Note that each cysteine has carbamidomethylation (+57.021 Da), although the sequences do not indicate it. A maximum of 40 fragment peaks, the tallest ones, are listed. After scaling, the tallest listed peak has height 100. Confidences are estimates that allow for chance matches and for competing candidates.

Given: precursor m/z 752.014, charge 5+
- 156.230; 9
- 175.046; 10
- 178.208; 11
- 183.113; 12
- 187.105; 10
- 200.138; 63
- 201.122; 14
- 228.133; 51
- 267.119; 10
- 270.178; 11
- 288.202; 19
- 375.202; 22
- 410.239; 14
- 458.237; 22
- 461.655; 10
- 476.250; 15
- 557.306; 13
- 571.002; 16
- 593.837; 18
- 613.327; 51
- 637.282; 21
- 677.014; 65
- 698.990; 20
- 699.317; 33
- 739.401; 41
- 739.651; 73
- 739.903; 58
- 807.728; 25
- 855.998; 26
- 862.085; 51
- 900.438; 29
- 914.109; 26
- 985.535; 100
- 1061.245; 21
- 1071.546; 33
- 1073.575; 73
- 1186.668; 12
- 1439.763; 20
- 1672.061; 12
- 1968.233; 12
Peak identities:
y27+++: 985.54
y10+: 1073.58
a2+: 200.14
b2+: 228.13
y16++: 856.00
b4-H2O+: 458.24
b3+: 375.20
y30+++: 1061.25
b27-NH3++: 1439.76
y11++: 593.84
y16+++: 571.00
b4+: 476.25
internal-TV: 201.12
b5-H2O+: 557.31
internal-TV-H2O: 183.11
y11+: 1186.67
internal-SV: 187.11
First choice: NLFTVGAVPEVARPWSSYAPTVVKLPDGSVKLETK
P(correct): 0.60
Neutral mass: 3755.034 Da

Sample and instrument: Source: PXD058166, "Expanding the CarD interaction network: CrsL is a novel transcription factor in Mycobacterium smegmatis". The sample originates from Mycolicibacterium smegmatis. Conditions of this sample: material: cells; genotype: ApeB-FLAG; treatment: anhydrotetracycline induction; dose: 10 ng/mL anhydrotetracycline; time: stationary phase (24 h); medium: Middlebrook 7H9 with 0.2% glycerol and 0.05% Tween 80; extract: anti-FLAG immunoprecipitation eluate. Proteins were subjected to digestion with trypsin. Instrument: Orbitrap Fusion Lumos, HCD.